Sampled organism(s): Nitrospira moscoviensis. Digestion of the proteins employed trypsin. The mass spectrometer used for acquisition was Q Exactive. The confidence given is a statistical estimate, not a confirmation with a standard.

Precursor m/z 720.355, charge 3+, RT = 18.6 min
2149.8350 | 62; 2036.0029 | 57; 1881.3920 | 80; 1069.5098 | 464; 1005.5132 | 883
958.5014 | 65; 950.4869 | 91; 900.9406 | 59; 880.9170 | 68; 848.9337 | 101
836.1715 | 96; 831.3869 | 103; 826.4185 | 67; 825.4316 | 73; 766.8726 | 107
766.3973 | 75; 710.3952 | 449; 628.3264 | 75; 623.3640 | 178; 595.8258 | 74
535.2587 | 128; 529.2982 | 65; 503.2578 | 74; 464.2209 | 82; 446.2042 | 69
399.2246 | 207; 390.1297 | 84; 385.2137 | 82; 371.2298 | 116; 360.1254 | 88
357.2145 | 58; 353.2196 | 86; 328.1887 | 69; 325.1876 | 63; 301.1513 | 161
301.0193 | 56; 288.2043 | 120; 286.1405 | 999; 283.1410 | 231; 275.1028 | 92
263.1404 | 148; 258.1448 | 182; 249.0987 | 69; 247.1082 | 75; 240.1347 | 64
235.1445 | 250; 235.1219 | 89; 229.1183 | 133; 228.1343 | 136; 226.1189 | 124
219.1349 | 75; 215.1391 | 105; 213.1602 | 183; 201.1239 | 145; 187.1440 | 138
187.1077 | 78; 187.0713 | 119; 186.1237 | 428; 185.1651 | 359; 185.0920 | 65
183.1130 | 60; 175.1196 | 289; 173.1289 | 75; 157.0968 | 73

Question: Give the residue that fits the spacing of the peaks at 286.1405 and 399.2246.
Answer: The observed gap, 113.0841, agrees with the residue mass of leucine or isoleucine (L/I), 113.0841.

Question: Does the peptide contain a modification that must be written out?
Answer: Yes: oxidation on M12.

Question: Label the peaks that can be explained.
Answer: y1 +R (175.1196), y2 +L (288.2043), y5 +PTH (623.3640), y6 +S (710.3952), y7 +D (825.4316), y9 +PM(+15.99) (1069.5098), y9^2 (535.2587), y13^2 (766.8726), y14^2 +E (831.3869), y15^2 +V (880.9170), b2 +AD (187.0713), b3 +V (286.1405), b4 +I (399.2246), y9-CH4SO (1005.5132), y9-CH4SO^2 (503.2578), a3 (258.1448), a4 (371.2298), DGK internal (301.1513), DVI internal (328.1887), PM(+15.99)D internal (360.1254)

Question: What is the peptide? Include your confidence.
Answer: ADVIVEYDGKPM(+15.99)DSPTHLR (99%)

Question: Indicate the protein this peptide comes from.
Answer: Putative periplasmic serine endoprotease DegP-like (NITMOv2_3472, A0A0K2GG75), residues 350 to 368.

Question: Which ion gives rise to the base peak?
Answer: That peak, m/z 286.1405, is b3: the first 3 residues (ADV), charge 1+.